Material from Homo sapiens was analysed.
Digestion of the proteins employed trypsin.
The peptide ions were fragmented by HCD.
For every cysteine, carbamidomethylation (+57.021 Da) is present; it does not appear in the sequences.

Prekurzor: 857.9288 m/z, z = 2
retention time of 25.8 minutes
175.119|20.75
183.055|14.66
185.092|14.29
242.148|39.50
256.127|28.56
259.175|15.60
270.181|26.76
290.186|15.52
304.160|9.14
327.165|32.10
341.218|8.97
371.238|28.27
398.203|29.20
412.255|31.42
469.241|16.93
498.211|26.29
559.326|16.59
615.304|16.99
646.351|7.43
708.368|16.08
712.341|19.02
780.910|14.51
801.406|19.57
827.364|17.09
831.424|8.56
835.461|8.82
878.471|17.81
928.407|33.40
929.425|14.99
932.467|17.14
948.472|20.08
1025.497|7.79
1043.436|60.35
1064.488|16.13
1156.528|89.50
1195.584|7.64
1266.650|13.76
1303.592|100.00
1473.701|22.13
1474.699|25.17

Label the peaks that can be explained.
175.119 is y1 +R, 498.211 is y3 +CY, 712.341 is y5 +TI, 827.364 is y6 +D, 928.407 is y7 +T, 1043.436 is y8 +D, 1156.528 is y9 +L, 1303.592 is y10 +F, 801.406 is y13²⁺ +AVK, 185.092 is b2 +[Acetyl]-AA, 412.255 is b4 +VK, 559.326 is b5 +F

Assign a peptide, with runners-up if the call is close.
{"[Acetyl]-AAVKFLDTDTICYR": "98%"}

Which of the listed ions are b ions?
b2, b4 and b5.

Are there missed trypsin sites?
The count is 1, after K4.